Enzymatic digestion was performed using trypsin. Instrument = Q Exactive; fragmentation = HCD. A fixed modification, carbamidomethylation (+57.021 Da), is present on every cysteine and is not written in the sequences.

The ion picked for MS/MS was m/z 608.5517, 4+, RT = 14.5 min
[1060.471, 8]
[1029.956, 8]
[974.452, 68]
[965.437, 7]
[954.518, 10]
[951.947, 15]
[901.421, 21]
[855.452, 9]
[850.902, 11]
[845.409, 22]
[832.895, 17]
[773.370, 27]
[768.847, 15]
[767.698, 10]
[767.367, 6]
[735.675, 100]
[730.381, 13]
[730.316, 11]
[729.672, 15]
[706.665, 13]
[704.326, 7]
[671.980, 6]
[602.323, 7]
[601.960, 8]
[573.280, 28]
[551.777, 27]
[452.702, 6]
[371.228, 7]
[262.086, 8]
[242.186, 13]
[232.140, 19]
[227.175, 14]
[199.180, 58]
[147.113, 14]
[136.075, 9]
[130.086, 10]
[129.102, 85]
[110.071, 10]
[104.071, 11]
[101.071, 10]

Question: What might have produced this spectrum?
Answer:
  LLSSQTHKEFDAQEREQQEK 99%

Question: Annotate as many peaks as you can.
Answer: 101.071: immonium Q | 110.071: immonium H | 129.102: y(1)-18 | 130.086: y(1)-17 | 147.113: y(1) | 199.180: a(2) | 227.175: b(2) | 573.280: y(9)^2 | 704.326: y(11)^2 | 706.665: y(17)^3 | 735.675: y(18)^3 | 768.847: y(12)^2 | 773.370: y(19)^3 | 832.895: y(13)^2 | 901.421: y(14)^2 | 951.947: y(15)^2